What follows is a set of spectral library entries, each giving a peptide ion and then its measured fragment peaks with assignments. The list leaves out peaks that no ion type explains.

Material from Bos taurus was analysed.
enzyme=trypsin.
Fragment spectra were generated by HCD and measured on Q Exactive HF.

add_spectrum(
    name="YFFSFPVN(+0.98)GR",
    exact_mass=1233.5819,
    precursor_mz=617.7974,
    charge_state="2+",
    Mz=np.array([120.08,136.08,175.12,232.14,283.14,311.14,347.17,543.29,690.36,777.39,924.45]),
    rel_int=np.array([67.1,53.7,46.4,69.7,100.0,41.3,27.7,58.5,20.5,51.8,68.8]),
    ann=["imm F","imm Y","y1","y2","a2","b2","y3","y5","y6","y7","y8"]
)
Probability: 0.99